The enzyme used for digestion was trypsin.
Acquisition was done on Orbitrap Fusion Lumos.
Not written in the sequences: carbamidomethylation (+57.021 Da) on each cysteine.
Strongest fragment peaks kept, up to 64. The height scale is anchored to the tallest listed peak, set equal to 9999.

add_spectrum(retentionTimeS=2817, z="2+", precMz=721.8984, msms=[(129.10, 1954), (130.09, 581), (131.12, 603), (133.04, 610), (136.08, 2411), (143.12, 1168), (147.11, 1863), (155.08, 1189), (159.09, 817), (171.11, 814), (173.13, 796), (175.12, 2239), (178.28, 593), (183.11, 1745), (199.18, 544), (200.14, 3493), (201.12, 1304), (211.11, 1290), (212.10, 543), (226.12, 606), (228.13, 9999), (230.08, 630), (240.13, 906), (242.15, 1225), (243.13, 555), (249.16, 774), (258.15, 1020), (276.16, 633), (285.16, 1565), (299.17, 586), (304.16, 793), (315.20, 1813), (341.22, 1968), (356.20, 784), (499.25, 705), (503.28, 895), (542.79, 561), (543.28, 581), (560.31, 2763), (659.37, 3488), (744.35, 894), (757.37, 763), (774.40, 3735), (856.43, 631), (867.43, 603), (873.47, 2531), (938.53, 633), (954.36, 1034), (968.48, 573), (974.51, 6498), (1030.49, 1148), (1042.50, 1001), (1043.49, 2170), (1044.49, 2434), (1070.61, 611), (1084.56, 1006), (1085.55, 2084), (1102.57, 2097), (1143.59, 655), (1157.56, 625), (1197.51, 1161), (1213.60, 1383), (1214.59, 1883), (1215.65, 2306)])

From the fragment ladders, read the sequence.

Charge 2+ and m/z 721.8984 put the neutral mass of the precursor at 1441.782 Da.

y ladder, starting at 19.018 for water plus a proton, read from the C-terminus:
y1 147.11: +128.09 = K
y2 276.16: +129.05 = E
y4 503.28: +227.12 = a gap, perhaps A + R, or L/I + N, or Q + V
y5 560.31: +57.03 = G
y6 659.37: +99.06 = V
y7 774.40: +115.03 = D
y8 873.47: +99.07 = V
y9 974.51: +101.04 = T
y10 1102.57: +128.06 = Q
y11 1215.65: +113.08 = L/I
Delta mass, final y ion to intact peptide (MH+): 227.14 = a gap, perhaps A + R, or L/I + N, or Q + V

The b series goes from the N-terminus, and its starting value is a proton (1.007):
b2 228.13: +227.12 = a gap, perhaps A + R, or L/I + N, or Q + V
b3 341.22: +113.09 = L/I

These singly charged ions give only part of the sequence: {227.12}LQTVDVG{227.12}EK. Mass does not tell L from I, so L stands for either.

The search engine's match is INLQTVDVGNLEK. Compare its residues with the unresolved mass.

227.12: IN, 227.127 by calculation
227.12: NL, 227.127 by calculation
Whole peptide: calculated 1441.778 Da, measured 1441.782.

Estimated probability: 0.99
Annotation:
147.11	y1
276.16	y2
503.28	y4
560.31	y5
659.37	y6
774.40	y7
873.47	y8
974.51	y9
1102.57	y10
1215.65	y11
228.13	b2
341.22	b3
129.10	y1-H2O
130.09	y1-NH3
258.15	y2-H2O
543.28	y5-NH3
757.37	y7-NH3
1084.56	y10-H2O
1085.55	y10-NH3
542.79	y10-H2O 2+
211.11	b2-NH3
200.14	a2
173.13	internal TV-CO
183.11	internal TV-H2O
201.12	internal TV
242.15	internal LQ
243.13	internal LE
285.16	internal GNL
356.20	internal NLQ